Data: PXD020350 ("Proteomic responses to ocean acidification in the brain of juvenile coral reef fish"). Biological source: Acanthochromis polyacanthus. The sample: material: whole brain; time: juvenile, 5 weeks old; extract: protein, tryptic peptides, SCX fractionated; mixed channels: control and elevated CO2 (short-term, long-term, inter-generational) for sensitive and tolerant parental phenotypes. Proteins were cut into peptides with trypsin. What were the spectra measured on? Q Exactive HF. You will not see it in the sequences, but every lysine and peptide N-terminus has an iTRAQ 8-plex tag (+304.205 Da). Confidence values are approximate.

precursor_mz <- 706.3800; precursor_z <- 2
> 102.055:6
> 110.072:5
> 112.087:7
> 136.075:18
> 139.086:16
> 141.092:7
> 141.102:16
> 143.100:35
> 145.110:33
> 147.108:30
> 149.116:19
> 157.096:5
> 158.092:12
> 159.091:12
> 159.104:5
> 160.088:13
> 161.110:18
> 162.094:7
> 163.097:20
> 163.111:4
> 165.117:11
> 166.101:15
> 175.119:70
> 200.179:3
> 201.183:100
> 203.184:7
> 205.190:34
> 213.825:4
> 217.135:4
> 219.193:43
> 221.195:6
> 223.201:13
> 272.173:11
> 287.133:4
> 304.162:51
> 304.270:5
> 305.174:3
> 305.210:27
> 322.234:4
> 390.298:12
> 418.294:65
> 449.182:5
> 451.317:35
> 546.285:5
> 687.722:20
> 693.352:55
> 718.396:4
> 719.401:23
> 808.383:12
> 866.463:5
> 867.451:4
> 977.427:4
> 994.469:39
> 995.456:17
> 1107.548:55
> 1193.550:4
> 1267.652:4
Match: LWDFIEER
Certainty: confident, 99%
Other candidates: -
Modified residues: only the fixed ones; Chemical formula: C59[13C]7H98N15[15N]O18; Calculated mass: 1410.7450 Da; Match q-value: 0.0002; Protein: E3 ubiquitin-protein ligase makorin-2 (A0A3Q1GFF6); Location: 291-298; Protein's organism: Acanthochromis polyacanthus; Precursor neutral mass: 1410.745 Da; Residues the ladder does not order: I5-E6
Matched peaks:
* 102.055 = Imm-E
* 112.087 = Imm-R-NH3
* 158.092 = y1-NH3
* 159.091 = Imm-W
* 175.119 = y1
* 287.133 = y2-NH3
* 304.162 = y2
* 305.210 = tag ion
* 390.298 = a1
* 418.294 = b1
* 449.182 = int(WDF)
* 546.285 = y4
* 693.352 = y5
* 719.401 = b3
* 808.383 = y6
* 866.463 = b4
* 977.427 = y7-NH3
* 994.469 = y7